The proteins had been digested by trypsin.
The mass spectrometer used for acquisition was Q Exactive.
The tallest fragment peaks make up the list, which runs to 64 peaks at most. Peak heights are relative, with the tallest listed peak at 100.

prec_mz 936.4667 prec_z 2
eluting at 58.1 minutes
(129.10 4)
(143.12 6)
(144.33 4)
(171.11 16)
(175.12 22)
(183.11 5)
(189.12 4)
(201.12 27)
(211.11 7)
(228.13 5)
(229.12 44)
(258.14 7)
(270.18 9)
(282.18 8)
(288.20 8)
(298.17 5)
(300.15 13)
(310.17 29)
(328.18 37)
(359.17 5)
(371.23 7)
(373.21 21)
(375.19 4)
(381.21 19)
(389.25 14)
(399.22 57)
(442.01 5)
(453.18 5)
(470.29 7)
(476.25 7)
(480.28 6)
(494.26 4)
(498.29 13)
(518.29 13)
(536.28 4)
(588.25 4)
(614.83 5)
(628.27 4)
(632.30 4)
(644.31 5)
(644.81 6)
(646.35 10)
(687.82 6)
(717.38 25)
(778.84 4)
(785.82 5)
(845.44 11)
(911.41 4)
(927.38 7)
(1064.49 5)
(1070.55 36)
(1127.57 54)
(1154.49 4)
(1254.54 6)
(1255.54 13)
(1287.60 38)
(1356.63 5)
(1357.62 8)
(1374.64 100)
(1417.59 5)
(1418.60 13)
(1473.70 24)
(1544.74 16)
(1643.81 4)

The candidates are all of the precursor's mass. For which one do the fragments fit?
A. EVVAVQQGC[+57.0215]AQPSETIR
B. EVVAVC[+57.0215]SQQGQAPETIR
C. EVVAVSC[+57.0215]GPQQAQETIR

The answer is C, EVVAVSC[+57.0215]GPQQAQETIR.

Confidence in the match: confident, 99%
What each peak is: int. VA-CO = 143.12 | int. VA = 171.11 | y1 = 175.12 | a2 = 201.12 | b2-H2O = 211.11 | b2 = 229.12 | int. AVS = 258.14 | int. VVA = 270.18 | y2 = 288.20 | b3-H2O = 310.17 | b3 = 328.18 | a4 = 371.23 | b4-H2O = 381.21 | y3 = 389.25 | b4 = 399.22 | a5 = 470.29 | b5-H2O = 480.28 | b5 = 498.29 | y4 = 518.29 | y11 2+ = 644.31 | y11 2+ M+1 = 644.81 | y5 = 646.35 | y12 2+ = 687.82 | y6 = 717.38 | y7 = 845.44 | y9 = 1070.55 | y10 = 1127.57 | y11 = 1287.60 | y12-H2O = 1356.63 | y12-NH3 = 1357.62 | y12 = 1374.64 | y13 = 1473.70 | y14 = 1544.74 | y15 = 1643.81